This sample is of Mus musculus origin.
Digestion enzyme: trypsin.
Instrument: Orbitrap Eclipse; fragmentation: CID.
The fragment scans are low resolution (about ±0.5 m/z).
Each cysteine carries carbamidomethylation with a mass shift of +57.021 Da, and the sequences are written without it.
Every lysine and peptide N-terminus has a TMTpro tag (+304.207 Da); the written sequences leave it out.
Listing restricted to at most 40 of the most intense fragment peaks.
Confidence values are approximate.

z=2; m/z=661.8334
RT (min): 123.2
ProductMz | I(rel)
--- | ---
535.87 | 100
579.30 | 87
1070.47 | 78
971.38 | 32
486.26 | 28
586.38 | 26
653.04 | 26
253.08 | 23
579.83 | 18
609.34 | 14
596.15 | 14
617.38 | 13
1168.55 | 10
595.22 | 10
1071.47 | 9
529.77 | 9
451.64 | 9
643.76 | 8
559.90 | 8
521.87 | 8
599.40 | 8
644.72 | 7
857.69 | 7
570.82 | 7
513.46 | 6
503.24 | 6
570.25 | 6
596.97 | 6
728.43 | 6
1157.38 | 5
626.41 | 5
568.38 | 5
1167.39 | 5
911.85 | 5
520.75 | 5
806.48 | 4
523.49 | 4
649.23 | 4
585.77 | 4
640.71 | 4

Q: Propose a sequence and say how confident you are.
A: FFEENVSF
Conf.: near certain, 99%
Alternative assignments: -

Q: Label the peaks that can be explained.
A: y2 (253.08) | y5 (595.22) | b2 (599.40) | precursor-H2O++ (653.04) | b3 (728.43) | b5 (971.38) | b6 (1070.47) | b6 13C (1071.47) | b7 (1157.38)

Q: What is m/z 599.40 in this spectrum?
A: At m/z 599.40: b2, corresponding to the first 2 residues (FF), charge 1+.

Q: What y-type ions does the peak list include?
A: y2 and y5.

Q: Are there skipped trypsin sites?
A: Missed sites: 0.

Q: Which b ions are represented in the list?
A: b2, b3, b5, b6 and b7.